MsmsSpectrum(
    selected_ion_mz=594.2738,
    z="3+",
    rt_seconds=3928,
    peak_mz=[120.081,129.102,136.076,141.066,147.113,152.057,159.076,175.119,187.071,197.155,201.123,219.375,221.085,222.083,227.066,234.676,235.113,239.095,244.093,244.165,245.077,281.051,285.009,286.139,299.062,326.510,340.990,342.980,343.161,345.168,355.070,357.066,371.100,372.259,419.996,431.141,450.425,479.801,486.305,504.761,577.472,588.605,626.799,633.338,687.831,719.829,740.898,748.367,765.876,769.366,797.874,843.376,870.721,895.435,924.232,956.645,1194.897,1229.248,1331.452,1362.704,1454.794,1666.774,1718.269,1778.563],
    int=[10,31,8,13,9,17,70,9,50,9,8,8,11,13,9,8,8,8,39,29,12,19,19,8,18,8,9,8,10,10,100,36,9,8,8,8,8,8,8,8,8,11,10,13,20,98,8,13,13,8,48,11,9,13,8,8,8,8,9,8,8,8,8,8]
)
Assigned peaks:
  147.113 y1 +K
  244.165 y2 +P
  372.259 y3 +K
  486.305 y4 +N
  633.338 y5 +M(ox)
  748.367 y6 +D
  895.435 y7 +F
  504.761 y8^2 +L
  626.799 y10^2 +ED
  719.829 y12^2 +GE
  769.366 y13^2 +V
  797.874 y14^2 +G
  187.071 b2 +DA
  244.093 b3 +G
  343.161 b4 +V
  129.102 y1-H2O
  687.831 y12-CH4SO^2
  765.876 y14-CH4SO^2
  159.076 a2
  227.066 internal ED-H2O
  245.077 internal ED
  286.139 internal VGE
  431.141 internal GEED
  120.081 imm(F)
Possible sequences:
#1 DAGVGEEDLFDM(ox)NKPK - confident, 99%
Monoisotopic mass: 1779.7985 Da
Cleavages seen: 12 of 15
Species: Chlamydomonas reinhardtii

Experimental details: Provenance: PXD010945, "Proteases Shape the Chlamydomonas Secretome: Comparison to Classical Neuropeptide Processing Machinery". Sample species: Chlamydomonas reinhardtii. Recorded for this sample: material: soluble secretome of mating gametes; extract: SDS-PAGE gel slice, tryptic digest. Cleaved with trypsin. MS/MS acquired on Orbitrap Fusion.